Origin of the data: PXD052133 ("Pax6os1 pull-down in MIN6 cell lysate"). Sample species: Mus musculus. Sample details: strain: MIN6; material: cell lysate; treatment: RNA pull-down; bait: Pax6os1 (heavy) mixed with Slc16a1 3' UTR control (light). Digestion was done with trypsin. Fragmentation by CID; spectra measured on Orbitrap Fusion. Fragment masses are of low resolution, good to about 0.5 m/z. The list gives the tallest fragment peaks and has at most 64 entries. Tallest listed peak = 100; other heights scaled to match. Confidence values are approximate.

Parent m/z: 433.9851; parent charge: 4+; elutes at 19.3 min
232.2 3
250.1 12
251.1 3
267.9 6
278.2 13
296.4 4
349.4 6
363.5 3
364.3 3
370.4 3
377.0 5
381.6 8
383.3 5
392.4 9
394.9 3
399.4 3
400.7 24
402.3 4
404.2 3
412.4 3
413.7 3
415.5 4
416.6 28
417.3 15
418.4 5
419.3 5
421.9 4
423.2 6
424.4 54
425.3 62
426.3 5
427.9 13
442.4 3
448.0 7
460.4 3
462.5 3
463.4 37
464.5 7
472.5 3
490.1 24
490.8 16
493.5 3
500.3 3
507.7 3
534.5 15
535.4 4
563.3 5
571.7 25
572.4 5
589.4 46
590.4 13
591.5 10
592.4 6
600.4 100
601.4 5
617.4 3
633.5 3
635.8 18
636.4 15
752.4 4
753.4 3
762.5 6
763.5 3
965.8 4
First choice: K[Label:13C(6)15N(2)]ALAAAGYDVEK[Label:13C(6)15N(2)]NNSR[Label:13C(6)15N(4)], 99%
Chemical formula: C54[13C]18H119N15[15N]8O25
Calculated mass: 1731.9114 Da
Intensity explained: 47%
Precursor neutral mass: 1731.911 Da
Order not shown by the fragments: K1-A4, D9-E11, N13-R16
Annotated peaks: y9+++ = 381.6; b4 = 392.4; y10+++ = 400.7; y11+++ = 424.4; b5 = 463.4; b5 iso1 = 464.5; y8++ = 490.1; y4 = 500.3; b6 = 534.5; b6 iso1 = 535.4; y9++ = 571.7; y10++ = 600.4; b12++ = 617.4; y11++ = 635.8; y5 = 636.4